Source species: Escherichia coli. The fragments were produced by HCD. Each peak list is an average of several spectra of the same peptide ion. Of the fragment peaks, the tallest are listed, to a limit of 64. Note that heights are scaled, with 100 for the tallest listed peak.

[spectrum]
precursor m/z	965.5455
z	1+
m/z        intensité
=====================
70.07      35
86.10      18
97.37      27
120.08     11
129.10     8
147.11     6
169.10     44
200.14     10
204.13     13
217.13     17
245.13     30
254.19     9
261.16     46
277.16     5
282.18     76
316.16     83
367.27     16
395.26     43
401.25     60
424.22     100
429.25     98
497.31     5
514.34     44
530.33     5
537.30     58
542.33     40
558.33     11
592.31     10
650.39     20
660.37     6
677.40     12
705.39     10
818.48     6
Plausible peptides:
  FPAIIYGGK (almost certain)
Elemental formula: C48H72N10O11
Matched intensity: 91%
Bonds covered: 8 of 8
Source protein: Large ribosomal subunit protein bL25 (rplY, P68919)
Protein positions: 26-34
Taxon: Escherichia coli
Stretches of unproven order: none
What each peak is: 70.07 is imm. P | 86.10 is imm. L/I | 120.08 is imm. F | 129.10 is y1-H2O | 147.11 is y1 | 169.10 is int(PA) | 204.13 is y2 | 217.13 is a2 | 245.13 is b2 | 261.16 is y3 | 277.16 is int(IY) | 282.18 is int(PAI) | 316.16 is b3 | 395.26 is int(PAII) | 401.25 is a4 | 424.22 is y4 | 429.25 is b4 | 514.34 is a5 | 537.30 is y5 | 542.33 is b5 | 558.33 is int(PAIIY) | 650.39 is y6 | 677.40 is a6 | 705.39 is b6 | 818.48 is y8